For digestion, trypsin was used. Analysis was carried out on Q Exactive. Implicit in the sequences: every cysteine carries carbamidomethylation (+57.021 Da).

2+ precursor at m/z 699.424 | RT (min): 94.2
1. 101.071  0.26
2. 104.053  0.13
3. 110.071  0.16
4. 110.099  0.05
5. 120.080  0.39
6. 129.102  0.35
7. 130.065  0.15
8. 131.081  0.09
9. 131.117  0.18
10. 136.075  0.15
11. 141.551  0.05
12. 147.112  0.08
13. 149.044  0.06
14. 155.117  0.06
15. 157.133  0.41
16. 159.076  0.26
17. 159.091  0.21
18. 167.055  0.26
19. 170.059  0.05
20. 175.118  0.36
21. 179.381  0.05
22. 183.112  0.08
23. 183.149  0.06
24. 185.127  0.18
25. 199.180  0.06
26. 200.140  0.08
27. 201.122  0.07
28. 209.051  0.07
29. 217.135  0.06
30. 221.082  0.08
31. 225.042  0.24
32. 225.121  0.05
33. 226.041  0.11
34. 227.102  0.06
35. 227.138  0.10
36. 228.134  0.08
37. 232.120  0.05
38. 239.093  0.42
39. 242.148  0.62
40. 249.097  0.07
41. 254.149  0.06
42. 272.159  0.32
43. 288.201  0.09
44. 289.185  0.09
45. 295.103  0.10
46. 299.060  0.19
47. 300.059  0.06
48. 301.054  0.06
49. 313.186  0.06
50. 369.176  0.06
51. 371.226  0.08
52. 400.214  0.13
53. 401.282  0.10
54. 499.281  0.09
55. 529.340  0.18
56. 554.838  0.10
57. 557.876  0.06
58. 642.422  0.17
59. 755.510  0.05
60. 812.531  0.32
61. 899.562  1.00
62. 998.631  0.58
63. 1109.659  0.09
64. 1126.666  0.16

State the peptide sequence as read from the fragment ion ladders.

Precursor neutral mass is 1396.833 Da (m/z 699.424, charge state 2+).

y series (read from the C-terminus; start 19.018, water plus a proton):
y1 175.118: +156.100 = R
y2 288.201: +113.083 = L/I
y3 401.282: +113.081 = L/I
y4 529.340: +128.058 = Q
y5 642.422: +113.082 = L/I
y6 755.510: +113.088 = L/I
y7 812.531: +57.021 = G
y8 899.562: +87.031 = S
y9 998.631: +99.069 = V
MH+ - last y ion: 399.21 = an unread stretch

For the b series, read from the N-terminus and start from a proton (1.007):
b2 159.076: +158.069 = maybe A + S, or G + T; order not shown
b3 272.159: +113.083 = L/I
b4 400.214: +128.055 = Q
b5 499.281: +99.067 = V

Combined: <158.069>LQVSGLLQLLR. These steps give only the mass of each gap. L stands for leucine or isoleucine, which have the same mass.

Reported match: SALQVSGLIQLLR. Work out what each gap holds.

Gap 158.069 -> SA (158.069)
Whole peptide: calculated 1396.840 Da, measured 1396.833.

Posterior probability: 99%
Fragment ions:
101.071 → imm(Q)
131.081 → a2+
159.076 → b2+
175.118 → y1+
254.149 → b3-H2O+
272.159 → b3+
288.201 → y2+
313.186 → internal ALQ
371.226 → internal SGLI
400.214 → b4+
401.282 → y3+
499.281 → b5+
529.340 → y4+
554.838 → y10-H2O++
642.422 → y5+
755.510 → y6+
812.531 → y7+
899.562 → y8+
998.631 → y9+
1109.659 → y10-NH3+